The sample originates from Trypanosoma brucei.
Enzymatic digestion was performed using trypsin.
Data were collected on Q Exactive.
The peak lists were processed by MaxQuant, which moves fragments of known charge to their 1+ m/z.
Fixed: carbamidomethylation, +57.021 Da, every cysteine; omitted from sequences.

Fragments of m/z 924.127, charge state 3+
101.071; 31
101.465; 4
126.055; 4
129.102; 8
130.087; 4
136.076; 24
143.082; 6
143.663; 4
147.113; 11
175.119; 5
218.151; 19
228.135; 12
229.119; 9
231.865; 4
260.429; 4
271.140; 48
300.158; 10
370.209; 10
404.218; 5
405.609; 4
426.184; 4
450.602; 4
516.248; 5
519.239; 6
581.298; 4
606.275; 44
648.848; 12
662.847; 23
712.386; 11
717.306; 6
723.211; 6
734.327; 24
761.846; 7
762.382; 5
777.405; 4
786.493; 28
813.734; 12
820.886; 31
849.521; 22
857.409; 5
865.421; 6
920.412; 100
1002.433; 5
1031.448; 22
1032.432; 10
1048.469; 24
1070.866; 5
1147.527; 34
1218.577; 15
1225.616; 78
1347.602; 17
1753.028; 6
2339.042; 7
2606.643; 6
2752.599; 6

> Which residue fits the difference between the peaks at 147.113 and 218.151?
The spacing comes out at 71.038. That corresponds to alanine (A), residue mass 71.037.

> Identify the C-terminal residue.
K, that is, lysine.

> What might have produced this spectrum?
AAQVGGGGLKQEEVVEAVQWQSDDAAK - high

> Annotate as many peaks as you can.
y1 +K = 147.113; y2 +A = 218.151; y4 +DA = 404.218; y5 +D = 519.239; y6 +S = 606.275; y7 +Q = 734.327; y8 +W = 920.412; y9 +Q = 1048.469; y10 +V = 1147.527; y11 +A = 1218.577; y12 +E = 1347.602; b2 +AA = 143.082; b3 +Q = 271.140; b4 +V = 370.209; b13 = 1225.616; b14^2 +V = 662.847; b15^2 +V = 712.386; y1-H2O = 129.102; y1-NH3 = 130.087; y7-NH3 = 717.306; y9-NH3 = 1031.448; int. QV = 228.135; int. EV = 229.119; int. VEA = 300.158; imm. Q = 101.071

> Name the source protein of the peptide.
Uncharacterized protein (Tb10.05.0240, Q388P6), residues 456 to 482.